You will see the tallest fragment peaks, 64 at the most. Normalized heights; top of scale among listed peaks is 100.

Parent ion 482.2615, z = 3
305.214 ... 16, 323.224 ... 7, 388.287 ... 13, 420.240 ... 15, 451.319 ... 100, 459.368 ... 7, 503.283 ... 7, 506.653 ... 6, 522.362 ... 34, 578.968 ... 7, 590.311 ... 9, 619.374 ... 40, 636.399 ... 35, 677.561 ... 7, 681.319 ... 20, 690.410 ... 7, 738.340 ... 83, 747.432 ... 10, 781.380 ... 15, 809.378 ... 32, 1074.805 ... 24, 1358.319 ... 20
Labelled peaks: 305.214 whole tag, 420.240 b1, 451.319 y1, 503.283 b2-H2O, 522.362 y2, 619.374 y3-NH3, 636.399 y3, 681.319 b3, 690.410 y4-NH3, 738.340 b4, 747.432 y5-NH3, 781.380 a5, 809.378 b5
Possible peptides: {"(+304.21)-DTC(+57.02)GANAK(+304.21)": "near certain"}
Modified residues: a TMTpro tag on the N-terminus, carbamidomethylation on C3 and a TMTpro tag on K8; Monoisotopic mass: 1443.7637 Da; Error: -0.7 ppm; Intensity explained: 81%; Taxon: Homo sapiens

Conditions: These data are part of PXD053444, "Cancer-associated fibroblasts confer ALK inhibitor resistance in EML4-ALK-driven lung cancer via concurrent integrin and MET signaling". Derived from Homo sapiens. Recorded for this sample: run type: fraction series; extract: whole proteome (no phospho-enrichment); tmt channels: vehicle (DMSO) or ALK inhibitor (AL1), monoculture or coculture with fibroblasts, 4 replicates each; fraction: 11. The digesting enzyme was trypsin. Which instrument? Q Exactive.